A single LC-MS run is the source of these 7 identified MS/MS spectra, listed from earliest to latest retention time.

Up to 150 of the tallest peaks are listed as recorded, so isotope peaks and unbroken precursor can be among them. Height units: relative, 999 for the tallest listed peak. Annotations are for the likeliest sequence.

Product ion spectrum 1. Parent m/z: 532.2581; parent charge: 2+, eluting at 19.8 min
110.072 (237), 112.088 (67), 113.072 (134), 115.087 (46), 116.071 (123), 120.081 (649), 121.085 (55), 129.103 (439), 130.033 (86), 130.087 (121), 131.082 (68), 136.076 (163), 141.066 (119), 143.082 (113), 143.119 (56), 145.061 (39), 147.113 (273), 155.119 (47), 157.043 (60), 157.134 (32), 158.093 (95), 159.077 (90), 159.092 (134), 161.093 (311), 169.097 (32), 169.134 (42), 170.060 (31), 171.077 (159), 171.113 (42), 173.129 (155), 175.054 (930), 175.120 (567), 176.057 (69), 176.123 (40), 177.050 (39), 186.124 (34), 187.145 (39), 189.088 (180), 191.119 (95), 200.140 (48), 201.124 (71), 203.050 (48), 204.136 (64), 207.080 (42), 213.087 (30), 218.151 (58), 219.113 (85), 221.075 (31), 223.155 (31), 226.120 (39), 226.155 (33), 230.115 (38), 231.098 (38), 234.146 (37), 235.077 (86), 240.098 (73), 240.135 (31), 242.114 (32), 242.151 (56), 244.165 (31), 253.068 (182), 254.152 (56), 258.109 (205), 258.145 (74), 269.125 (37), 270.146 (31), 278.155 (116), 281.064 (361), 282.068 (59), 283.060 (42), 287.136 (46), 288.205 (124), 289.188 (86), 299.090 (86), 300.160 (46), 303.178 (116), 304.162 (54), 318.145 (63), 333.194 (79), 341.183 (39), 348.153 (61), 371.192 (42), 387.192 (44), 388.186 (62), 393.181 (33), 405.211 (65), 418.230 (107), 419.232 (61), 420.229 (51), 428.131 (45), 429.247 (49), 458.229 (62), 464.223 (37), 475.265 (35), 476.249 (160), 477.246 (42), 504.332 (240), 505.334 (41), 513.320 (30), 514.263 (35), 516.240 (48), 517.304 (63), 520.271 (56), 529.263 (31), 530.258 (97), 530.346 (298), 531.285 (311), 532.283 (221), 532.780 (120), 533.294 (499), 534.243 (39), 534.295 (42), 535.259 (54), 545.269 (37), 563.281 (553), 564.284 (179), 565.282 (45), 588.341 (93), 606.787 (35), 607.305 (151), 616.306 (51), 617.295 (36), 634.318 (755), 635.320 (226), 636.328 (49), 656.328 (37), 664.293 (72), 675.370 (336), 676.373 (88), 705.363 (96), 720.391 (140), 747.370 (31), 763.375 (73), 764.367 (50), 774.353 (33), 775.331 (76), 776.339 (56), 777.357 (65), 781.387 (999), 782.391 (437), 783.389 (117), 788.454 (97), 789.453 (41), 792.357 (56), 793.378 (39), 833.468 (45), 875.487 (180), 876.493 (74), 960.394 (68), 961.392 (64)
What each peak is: y1 at 147.113; y2 at 278.155; y3 at 393.181; y4 at 464.223; y5 at 535.259; y6 at 664.293; y7 at 792.357; b2 at 159.077; b5 at 529.263; y1-H2O at 129.103; y1-NH3 at 130.087; y7-H2O at 774.353; y7-NH3 at 775.331; b2-H2O at 141.066; b3-H2O at 254.152; a2 at 131.082; a3 at 244.165; y7-NH3 13C at 776.339
Candidates, best first: {"GTIQEAADMK": "90%"}

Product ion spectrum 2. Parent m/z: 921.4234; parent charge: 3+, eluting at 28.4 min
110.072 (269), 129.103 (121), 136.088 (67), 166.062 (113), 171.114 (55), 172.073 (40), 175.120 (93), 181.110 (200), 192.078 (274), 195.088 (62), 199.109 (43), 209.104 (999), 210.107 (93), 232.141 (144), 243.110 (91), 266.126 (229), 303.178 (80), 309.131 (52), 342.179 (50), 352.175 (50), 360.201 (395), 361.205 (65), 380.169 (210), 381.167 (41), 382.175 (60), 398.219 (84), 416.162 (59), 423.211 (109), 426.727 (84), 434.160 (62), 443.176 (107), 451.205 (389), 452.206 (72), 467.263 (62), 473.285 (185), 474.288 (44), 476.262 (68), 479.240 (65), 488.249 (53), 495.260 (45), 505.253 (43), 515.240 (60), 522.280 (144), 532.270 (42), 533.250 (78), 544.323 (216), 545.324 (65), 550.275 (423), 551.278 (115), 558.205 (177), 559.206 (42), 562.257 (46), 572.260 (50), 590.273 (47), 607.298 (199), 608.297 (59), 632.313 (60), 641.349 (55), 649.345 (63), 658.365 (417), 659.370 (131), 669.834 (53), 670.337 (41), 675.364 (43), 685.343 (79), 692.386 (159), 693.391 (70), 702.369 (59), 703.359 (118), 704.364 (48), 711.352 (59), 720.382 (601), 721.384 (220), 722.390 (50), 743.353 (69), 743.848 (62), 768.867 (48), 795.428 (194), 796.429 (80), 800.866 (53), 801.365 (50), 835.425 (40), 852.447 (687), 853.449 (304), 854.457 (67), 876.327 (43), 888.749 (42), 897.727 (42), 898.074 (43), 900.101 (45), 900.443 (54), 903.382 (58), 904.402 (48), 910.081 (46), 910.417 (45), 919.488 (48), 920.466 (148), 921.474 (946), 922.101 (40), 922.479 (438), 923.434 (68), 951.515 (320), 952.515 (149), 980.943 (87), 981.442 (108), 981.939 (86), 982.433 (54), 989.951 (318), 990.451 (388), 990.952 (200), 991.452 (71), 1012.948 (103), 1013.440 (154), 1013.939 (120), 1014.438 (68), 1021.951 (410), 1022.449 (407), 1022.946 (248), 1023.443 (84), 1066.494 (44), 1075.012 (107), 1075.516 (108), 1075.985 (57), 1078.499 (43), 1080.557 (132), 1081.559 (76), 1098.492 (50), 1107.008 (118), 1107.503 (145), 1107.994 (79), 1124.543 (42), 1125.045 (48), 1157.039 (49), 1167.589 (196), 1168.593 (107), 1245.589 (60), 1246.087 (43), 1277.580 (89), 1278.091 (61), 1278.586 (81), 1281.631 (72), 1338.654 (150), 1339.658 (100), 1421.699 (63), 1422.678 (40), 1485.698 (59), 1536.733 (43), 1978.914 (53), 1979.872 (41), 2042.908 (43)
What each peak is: y1 at 175.120; y2 at 232.141; y3 at 303.178; y4 at 360.201; y5 at 473.285; y6 at 544.323; y7 at 658.365; y8 at 795.428; y8++ at 398.219; y9 at 852.447; y9++ at 426.727; y10 at 951.515; y10++ at 476.262; y11 at 1080.557; y12 at 1167.589; y13 at 1281.631; y14 at 1338.654; y14++ at 669.834; y15 at 1485.698; y15++ at 743.353; y16++ at 800.866; y20 at 2042.908; y20++ at 1021.951; y21++ at 1078.499; y22++ at 1107.008; b2 at 209.104; b3 at 266.126; b4 at 380.169; b5 at 451.205; b6 at 550.275; b7 at 607.298; b8 at 720.382; b13 at 1277.580; y9-NH3 at 835.425; y13-H2O++ at 632.313; y15-CH4SO at 1421.699; y15-CH4SO++ at 711.352; y16-CH4SO++ at 768.867; y20-CH4SO++ at 989.951; y20-H2O++ at 1012.948; y20-NH3++ at 1013.440; y22-NH3++ at 1098.492; b6-H2O at 532.270; b6-NH3 at 533.250; b7-NH3 at 590.273; b8-H2O at 702.369; b8-NH3 at 703.359; a2 at 181.110; a4 at 352.175; a5 at 423.211; a6 at 522.280; a8 at 692.386; int AV at 171.114; int GN at 172.073; int HG at 195.088; int PT at 199.109; int GNA at 243.110; int HGN at 309.131; int GNAV at 342.179; int PTED at 443.176; int PTEDD at 558.205; imm. H at 110.072; b2 13C at 210.107; y4 13C at 361.205; b5 13C at 452.206; y5 13C at 474.288; y6 13C at 545.324; b6 13C at 551.278; int PTEDD 13C at 559.206; b7 13C at 608.297; y7 13C at 659.370; y14++ 13C at 670.337; a8 13C at 693.391; b8-NH3 13C at 704.364; b8 13C at 721.384; b8 13C2 at 722.390; y15++ 13C at 743.848; y8 13C at 796.429; y16++ 13C at 801.365; y9 13C at 853.449; y9 13C2 at 854.457; y10 13C at 952.515; y20-CH4SO++ 13C at 990.451; y20-CH4SO++ 13C2 at 990.952; y20-CH4SO++ 13C3 at 991.452; y20-NH3++ 13C at 1013.939; y20-NH3++ 13C2 at 1014.438; y20++ 13C at 1022.449; y20++ 13C2 at 1022.946; y20++ 13C3 at 1023.443; y11 13C at 1081.559; y22++ 13C at 1107.503; y12 13C at 1168.593; b13 13C at 1278.586; y14 13C at 1339.658
Candidates, best first: {"AHGNAVGLPTEDDM[+15.9949]GNSEVGHNALGAGR": "99%"}

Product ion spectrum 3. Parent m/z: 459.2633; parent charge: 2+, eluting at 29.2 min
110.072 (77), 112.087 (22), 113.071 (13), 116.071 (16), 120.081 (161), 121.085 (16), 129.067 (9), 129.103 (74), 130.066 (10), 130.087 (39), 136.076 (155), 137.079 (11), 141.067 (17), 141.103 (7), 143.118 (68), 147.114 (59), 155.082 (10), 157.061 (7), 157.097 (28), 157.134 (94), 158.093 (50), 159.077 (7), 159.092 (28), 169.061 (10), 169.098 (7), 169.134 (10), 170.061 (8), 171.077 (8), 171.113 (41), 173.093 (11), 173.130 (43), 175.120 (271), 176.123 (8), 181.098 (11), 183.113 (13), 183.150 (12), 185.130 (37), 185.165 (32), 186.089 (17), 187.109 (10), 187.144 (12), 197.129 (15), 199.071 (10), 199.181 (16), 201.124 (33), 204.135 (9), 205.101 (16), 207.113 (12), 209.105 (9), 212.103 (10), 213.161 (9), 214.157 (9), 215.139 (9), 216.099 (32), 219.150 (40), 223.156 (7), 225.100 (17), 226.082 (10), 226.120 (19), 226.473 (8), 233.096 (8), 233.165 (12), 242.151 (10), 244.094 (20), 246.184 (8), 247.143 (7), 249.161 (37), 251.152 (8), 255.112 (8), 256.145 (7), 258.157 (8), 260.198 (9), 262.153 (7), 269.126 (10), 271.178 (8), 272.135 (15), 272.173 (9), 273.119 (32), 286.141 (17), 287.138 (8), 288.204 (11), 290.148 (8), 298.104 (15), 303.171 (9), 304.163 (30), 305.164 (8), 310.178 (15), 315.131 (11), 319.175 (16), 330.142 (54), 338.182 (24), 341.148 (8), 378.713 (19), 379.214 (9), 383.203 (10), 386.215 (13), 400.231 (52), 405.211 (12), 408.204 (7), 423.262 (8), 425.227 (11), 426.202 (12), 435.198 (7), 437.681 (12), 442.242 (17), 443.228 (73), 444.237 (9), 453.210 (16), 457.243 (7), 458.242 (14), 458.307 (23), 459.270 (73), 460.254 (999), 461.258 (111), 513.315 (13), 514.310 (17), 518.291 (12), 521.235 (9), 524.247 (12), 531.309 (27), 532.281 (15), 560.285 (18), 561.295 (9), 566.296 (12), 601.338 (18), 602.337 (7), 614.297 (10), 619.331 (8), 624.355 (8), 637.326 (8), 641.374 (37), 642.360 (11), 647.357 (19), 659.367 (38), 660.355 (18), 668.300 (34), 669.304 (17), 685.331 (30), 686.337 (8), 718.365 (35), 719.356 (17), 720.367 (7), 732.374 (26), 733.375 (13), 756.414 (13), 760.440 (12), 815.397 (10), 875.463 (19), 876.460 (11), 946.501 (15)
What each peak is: y1 at 175.120; y4 at 400.231; y5 at 513.315; y6 at 641.374; b3 at 405.211; b4 at 518.291; y1-NH3 at 158.093; y4-NH3 at 383.203; y6-NH3 at 624.355; a2 at 249.161; int PAG at 226.120; imm. R-NH3 at 112.087; imm. Y at 136.076; imm. Y 13C at 137.079; y1 13C at 176.123
Candidates, best first: {"YLQIPAGR": "90%"}

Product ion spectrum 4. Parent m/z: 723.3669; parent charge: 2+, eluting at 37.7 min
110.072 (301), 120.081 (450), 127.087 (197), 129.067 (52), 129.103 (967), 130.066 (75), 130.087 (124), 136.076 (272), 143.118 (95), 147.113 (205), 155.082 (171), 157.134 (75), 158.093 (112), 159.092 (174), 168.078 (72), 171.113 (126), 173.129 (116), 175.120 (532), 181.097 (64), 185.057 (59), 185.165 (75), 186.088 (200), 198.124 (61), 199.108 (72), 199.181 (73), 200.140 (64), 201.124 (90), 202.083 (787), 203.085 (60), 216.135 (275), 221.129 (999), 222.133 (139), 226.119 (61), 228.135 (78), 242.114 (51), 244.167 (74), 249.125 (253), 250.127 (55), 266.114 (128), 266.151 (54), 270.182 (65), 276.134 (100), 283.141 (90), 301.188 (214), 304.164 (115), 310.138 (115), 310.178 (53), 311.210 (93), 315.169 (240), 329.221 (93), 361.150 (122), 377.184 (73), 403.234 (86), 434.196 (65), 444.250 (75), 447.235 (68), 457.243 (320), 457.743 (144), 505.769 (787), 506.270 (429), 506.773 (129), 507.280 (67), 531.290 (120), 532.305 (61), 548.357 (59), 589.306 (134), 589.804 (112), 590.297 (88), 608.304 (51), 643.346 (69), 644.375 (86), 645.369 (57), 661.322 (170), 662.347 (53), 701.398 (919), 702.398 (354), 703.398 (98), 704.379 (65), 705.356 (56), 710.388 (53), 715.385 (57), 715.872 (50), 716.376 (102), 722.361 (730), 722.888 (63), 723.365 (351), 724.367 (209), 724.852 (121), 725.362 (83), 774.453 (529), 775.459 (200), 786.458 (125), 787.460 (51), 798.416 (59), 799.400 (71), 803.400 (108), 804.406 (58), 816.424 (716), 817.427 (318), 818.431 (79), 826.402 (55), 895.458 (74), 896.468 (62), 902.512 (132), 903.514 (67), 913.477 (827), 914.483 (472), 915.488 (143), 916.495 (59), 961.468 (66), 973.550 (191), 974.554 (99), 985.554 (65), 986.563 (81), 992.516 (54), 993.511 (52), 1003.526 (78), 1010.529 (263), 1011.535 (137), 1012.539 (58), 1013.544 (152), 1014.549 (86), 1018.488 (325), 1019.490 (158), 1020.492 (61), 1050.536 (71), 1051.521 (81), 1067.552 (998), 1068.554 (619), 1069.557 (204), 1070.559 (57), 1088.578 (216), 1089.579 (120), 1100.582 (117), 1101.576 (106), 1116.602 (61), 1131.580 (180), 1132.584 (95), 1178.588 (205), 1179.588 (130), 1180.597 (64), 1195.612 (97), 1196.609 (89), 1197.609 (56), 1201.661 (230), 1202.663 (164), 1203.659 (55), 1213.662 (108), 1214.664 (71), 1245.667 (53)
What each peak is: y1 at 147.113; y2 at 310.178; y3 at 457.243; y7 at 803.400; y9 at 961.468; y10 at 1018.488; y11 at 1131.580; b2 at 202.083; b3 at 315.169; b7 at 643.346; y1-H2O at 129.103; y1-NH3 at 130.087; b2-NH3 at 185.057; imm. F at 120.081; imm. Y at 136.076; b2 13C at 203.085; y7 13C at 804.406; y10 13C at 1019.490; y10 13C2 at 1020.492; y11 13C at 1132.584
Candidates, best first: {"SNIIGSASTGTFYK": "99%"}

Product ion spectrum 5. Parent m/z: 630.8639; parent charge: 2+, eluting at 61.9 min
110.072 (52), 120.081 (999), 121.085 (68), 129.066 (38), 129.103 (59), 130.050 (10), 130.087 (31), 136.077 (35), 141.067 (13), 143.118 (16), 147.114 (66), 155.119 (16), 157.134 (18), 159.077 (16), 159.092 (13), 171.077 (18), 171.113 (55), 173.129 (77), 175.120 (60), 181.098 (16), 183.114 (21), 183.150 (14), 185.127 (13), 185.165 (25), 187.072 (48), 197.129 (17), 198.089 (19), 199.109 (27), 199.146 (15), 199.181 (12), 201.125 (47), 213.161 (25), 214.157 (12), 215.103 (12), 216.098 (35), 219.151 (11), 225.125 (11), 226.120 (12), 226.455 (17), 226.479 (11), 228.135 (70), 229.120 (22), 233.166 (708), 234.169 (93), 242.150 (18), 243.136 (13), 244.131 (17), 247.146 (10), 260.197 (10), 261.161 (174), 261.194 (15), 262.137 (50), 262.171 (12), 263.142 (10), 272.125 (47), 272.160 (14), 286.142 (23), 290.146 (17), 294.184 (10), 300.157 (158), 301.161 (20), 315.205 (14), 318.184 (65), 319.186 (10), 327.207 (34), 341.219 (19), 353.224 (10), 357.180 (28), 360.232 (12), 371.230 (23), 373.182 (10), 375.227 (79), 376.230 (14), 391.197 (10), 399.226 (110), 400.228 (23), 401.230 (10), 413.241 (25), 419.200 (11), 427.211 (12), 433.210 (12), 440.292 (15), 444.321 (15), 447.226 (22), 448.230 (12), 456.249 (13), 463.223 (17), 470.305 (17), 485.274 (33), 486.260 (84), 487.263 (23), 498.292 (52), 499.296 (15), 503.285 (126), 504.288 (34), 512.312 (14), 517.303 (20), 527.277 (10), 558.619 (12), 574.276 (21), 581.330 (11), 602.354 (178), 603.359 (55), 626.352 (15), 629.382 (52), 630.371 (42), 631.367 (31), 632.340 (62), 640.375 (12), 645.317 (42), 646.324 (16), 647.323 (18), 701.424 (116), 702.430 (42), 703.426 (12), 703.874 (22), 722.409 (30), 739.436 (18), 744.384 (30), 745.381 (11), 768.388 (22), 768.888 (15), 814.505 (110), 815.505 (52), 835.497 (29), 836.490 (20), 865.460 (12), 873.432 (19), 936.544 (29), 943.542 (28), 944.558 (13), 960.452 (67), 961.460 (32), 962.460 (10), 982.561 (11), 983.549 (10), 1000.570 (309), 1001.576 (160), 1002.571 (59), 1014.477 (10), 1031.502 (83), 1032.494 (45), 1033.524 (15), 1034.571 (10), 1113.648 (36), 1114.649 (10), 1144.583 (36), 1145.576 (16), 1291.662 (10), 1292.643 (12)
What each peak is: y1 at 147.114; y2 at 262.137; y3 at 375.227; y4 at 503.285; y5 at 602.354; y6 at 701.424; y7 at 814.505; y8 at 943.542; y9 at 1000.570; y10 at 1113.648; b2 at 261.161; b3 at 318.184; b4 at 447.226; y1-H2O at 129.103; y1-NH3 at 130.087; y2-H2O at 244.131; y4-H2O at 485.274; y4-NH3 at 486.260; y9-NH3 at 983.549; b9-NH3 at 982.561; a2 at 233.166; int LG-CO at 143.118; int GE-CO at 159.077; int LG at 171.113; int LV-CO at 185.165; int GE at 187.072; int VV at 199.146; int LD-CO at 201.125; int LV at 213.161; int QL-CO at 214.157; int EL-H2O at 225.125; int VQ at 228.135; int LD at 229.120; int QL at 242.150; int EL at 243.136; int LGE at 300.157; int VQL at 341.219; int QLD at 357.180; int GELV at 399.226; int LGEL at 413.241; int LVVQ at 440.292; int VQLD at 456.249; imm. F at 120.081; imm. F 13C at 121.085; a2 13C at 234.169; y2 13C at 263.142; int LGE 13C at 301.161; b3 13C at 319.186; y3 13C at 376.230; int GELV 13C at 400.228; int GELV 13C2 at 401.230; b4 13C at 448.230; y4-NH3 13C at 487.263; y4 13C at 504.288; y5 13C at 603.359; y6 13C at 702.430; y7 13C at 815.505; y9 13C at 1001.576; y9 13C2 at 1002.571; y10 13C at 1114.649
Candidates, best first: {"FLGELVVQLDK": "99%"}
Likely interfering peptide: GASIGDVFLASEVAFHDR (3+), giving b2 at 129.066; y1 at 175.120; b3 at 216.098; y2 at 290.146; y4 at 574.276; y5 at 645.317; y6 at 744.384; y8 at 960.452; y9 at 1031.502; y10 at 1144.583

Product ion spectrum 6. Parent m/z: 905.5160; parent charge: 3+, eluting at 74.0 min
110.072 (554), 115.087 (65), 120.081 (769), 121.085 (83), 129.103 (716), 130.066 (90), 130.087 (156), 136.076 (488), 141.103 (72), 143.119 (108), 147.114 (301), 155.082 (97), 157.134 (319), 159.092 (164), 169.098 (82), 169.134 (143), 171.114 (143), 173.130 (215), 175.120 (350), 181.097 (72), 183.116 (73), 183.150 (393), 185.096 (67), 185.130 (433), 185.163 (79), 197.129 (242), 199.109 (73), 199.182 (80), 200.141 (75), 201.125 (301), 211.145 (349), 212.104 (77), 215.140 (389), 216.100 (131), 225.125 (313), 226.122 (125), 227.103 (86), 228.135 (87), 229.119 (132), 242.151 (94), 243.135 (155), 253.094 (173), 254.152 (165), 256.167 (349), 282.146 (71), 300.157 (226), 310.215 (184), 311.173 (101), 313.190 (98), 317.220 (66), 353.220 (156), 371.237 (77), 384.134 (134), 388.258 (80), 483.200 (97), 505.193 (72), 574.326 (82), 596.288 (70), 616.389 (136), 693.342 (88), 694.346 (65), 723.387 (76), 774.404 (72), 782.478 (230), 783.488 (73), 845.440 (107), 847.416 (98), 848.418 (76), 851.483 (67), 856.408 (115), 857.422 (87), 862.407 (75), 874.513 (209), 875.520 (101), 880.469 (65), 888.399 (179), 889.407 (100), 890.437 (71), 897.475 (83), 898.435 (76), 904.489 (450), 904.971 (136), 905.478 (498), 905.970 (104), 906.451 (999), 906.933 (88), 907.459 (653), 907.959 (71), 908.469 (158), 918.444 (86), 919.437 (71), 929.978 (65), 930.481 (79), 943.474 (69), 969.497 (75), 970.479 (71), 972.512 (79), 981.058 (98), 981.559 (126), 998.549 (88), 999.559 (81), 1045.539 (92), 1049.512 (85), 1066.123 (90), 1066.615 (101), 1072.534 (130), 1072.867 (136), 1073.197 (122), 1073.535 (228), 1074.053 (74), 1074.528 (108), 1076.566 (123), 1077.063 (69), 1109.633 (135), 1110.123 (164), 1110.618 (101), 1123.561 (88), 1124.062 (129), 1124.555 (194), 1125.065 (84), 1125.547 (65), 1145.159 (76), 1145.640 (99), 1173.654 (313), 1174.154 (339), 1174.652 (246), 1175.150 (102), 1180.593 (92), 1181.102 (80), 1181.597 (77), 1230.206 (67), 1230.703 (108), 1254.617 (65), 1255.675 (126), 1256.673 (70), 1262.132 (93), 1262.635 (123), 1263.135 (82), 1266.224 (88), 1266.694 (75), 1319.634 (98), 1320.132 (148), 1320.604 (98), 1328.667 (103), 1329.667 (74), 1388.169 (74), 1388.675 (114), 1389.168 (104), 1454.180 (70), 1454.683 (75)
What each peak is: y1 at 147.114; y3 at 317.220; y4 at 388.258; y6 at 574.326; y8 at 774.404; y9 at 845.440; y19++ at 981.058; y22++ at 1109.633; y24++ at 1173.654; y25++ at 1230.206; b2 at 185.130; b3 at 256.167; y1-H2O at 129.103; y1-NH3 at 130.087; y4-NH3 at 371.237; a2 at 157.134; int GAS at 216.100; int ALG at 242.151; int ALGA at 313.190; imm. F at 120.081; imm. F 13C at 121.085; y19++ 13C at 981.559; y24++ 13C at 1174.154; y24++ 13C2 at 1174.652; y24++ 13C3 at 1175.150; y25++ 13C at 1230.703
Candidates, best first: {"ALALGASGIFIGRPVVFSLAAEGEAGIK": "90%"}

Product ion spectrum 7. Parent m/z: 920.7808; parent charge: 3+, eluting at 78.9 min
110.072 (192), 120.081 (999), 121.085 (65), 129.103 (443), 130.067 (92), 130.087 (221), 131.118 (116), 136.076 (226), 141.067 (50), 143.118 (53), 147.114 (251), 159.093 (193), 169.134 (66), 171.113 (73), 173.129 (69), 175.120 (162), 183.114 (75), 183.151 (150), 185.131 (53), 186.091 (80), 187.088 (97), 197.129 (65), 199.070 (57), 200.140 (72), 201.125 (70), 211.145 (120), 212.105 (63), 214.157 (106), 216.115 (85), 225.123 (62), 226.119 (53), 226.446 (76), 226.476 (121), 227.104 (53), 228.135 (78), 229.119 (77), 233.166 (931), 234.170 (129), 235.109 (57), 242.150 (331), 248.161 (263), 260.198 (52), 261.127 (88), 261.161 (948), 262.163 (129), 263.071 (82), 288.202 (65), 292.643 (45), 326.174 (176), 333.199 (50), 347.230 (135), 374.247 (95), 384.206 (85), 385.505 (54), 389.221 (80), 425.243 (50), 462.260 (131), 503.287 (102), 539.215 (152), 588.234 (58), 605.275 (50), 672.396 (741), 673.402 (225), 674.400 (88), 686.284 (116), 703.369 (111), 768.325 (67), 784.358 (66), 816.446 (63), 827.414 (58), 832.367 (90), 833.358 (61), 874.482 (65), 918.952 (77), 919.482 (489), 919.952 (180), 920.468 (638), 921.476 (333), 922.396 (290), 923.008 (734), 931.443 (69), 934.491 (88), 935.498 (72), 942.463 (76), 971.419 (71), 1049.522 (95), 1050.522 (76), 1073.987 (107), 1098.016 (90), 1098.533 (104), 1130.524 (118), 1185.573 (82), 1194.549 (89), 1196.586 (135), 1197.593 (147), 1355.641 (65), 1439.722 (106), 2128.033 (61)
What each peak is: y1 at 147.114; y2 at 248.161; y3 at 347.230; y4 at 462.260; y6 at 672.396; y8 at 934.491; y9 at 1049.522; y10 at 1196.586; y12 at 1439.722; y14++ at 827.414; y16++ at 942.463; b2 at 261.161; b3 at 374.247; y1-H2O at 129.103; y1-NH3 at 130.087; a2 at 233.166; int VT-CO at 173.129; int VT-H2O at 183.114; int PL-CO at 183.151; int VT at 201.125; int PL at 211.145; int IQ-CO at 214.157; int LD at 229.119; int IQ at 242.150; int IM[+15.9949] at 261.127; int M[+15.9949]D at 263.071; int DPL at 326.174; int FIQ at 389.221; int PLDV at 425.243; imm. F at 120.081; imm. F 13C at 121.085; a2 13C at 234.170; b2 13C at 262.163; y6 13C at 673.402; y6 13C2 at 674.400; y8 13C at 935.498; y9 13C at 1050.522; y10 13C at 1197.593
Candidates, best first: {"LFIQIM[+15.9949]DTEDVDKFDFDPLDVTK": "99%"}

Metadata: The digestion used trypsin. Fragment ions were generated by HCD.